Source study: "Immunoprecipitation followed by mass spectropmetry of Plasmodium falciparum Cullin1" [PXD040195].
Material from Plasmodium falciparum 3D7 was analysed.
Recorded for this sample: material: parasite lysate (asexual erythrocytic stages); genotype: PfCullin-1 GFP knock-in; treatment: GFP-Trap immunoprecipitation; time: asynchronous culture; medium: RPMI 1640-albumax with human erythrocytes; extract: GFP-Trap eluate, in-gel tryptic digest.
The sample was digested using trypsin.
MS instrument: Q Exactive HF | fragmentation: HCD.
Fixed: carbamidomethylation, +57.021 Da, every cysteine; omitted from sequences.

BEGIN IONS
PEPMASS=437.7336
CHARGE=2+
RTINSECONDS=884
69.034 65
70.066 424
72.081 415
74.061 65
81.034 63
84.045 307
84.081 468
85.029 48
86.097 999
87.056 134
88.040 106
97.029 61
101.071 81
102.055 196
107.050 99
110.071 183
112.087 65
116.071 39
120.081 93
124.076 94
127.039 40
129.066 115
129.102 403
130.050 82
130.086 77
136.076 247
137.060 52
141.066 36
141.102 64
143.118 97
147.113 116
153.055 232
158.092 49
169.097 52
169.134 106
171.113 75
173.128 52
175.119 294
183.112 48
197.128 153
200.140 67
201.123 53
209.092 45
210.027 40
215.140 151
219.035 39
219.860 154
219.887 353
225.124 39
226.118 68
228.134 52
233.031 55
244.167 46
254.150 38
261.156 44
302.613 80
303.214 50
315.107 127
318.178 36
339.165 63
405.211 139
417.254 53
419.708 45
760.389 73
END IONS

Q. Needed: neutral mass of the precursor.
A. In daltons, 873.453, from (m/z − 1.00728) × 2.

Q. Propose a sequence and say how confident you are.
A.
#1 ELNISGNK (95%)

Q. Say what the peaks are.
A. 84.045 E-H2O immonium; 84.081 K-NH3 immonium; 86.097 L/I immonium; 87.056 N immonium; 102.055 a_1; 129.102 y_1-H2O; 130.086 y_1-NH3; 147.113 y_1; 215.140 a_2; 225.124 b_2-H2O; 261.156 y_2; 318.178 y_3; 339.165 b_3-H2O; 405.211 y_4

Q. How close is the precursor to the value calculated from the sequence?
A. Calculated m/z 437.7351 implies an error of -3.4 ppm.

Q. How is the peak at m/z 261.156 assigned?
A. The peak at m/z 261.156 belongs to y_2, i.e. the last 2 residues (NK), charge 1+.